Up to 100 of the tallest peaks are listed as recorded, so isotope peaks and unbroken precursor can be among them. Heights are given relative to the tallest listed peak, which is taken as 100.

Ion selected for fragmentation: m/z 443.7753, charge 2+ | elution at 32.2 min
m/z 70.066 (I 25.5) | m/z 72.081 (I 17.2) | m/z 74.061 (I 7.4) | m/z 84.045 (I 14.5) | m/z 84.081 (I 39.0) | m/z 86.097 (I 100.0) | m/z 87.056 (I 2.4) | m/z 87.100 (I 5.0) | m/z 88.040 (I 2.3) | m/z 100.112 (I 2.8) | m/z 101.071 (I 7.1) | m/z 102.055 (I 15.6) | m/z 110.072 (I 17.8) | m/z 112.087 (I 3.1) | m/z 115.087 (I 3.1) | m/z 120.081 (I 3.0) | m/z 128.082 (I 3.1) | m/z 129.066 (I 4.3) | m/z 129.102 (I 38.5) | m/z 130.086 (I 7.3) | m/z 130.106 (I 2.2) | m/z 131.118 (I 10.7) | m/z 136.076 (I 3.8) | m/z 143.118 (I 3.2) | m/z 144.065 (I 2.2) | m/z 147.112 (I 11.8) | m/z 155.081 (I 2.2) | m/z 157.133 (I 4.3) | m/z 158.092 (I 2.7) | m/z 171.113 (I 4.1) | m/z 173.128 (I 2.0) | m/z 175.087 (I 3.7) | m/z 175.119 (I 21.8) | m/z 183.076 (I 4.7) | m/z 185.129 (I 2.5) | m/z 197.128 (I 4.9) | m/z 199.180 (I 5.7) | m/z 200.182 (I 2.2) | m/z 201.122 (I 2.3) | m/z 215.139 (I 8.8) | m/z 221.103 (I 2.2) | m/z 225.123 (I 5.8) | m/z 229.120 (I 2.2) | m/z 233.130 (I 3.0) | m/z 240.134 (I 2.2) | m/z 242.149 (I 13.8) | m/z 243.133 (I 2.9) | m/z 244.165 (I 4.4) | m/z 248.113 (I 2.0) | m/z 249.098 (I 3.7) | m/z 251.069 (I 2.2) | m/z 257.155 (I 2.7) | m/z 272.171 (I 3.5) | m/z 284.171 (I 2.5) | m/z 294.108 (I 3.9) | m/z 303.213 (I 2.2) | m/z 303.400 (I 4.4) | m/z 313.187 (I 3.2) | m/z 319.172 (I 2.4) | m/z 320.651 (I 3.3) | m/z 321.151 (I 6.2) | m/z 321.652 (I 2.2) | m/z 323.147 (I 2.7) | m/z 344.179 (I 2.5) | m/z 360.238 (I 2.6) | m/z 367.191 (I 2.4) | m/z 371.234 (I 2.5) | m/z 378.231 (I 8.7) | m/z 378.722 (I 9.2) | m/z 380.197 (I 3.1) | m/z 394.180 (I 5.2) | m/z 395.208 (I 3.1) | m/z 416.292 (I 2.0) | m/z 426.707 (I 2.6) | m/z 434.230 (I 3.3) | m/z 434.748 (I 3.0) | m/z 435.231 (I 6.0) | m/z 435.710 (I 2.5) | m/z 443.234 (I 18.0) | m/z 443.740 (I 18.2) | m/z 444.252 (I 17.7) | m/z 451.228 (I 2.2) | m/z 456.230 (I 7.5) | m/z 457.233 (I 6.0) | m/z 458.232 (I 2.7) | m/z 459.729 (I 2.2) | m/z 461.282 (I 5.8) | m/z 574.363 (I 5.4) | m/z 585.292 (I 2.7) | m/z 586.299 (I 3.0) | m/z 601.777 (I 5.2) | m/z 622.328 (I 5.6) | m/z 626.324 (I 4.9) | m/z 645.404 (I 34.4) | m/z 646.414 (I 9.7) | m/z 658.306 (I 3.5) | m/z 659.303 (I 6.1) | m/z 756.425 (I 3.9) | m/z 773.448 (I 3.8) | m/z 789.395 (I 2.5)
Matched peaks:
mz,ion
175.12,y1 +R
303.21,y2 +K
360.24,y3 +G
461.28,y4 +T
574.36,y5 +I
645.40,y6 +A
242.15,b2 +IQ
313.19,b3 +A
158.09,y1-17
756.43,y7-17
378.23,y7-18(2+)
378.72,y7-17(2+)
225.12,b2-17
74.06,Imm-T
84.05,Imm-Q-17
84.08,Imm-K-17
86.10,Imm-L/I
101.07,Imm-Q
112.09,Imm-R-17
87.10,Imm-L/I iso1
Putative peptide: IQAITGKR
How sure: 0.99
Other contenders: -
PTMs: none
Chemical formula: C38H71N13O11
Precursor error: -4.0 ppm
Matched intensity: 40%
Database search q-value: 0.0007
Order taken from the database: I1-Q2

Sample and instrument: The biological material was derived from Homo sapiens. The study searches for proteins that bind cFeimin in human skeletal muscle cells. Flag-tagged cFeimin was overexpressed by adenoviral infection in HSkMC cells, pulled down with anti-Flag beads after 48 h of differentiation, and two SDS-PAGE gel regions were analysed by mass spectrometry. The sample: strain: HSkMC; material: skeletal muscle cells; genotype: overexpression of Flag-tagged cFeimin; treatment: adenoviral infection; bait Flag-cFeimin; time: 48 h differentiation; extract: anti-Flag (DYKDDDK) agarose pull-down; fraction: gel region 75-150 kDa. The digest was prepared with trypsin. The fragmentation method was HCD, and the measurements were made on Orbitrap Fusion.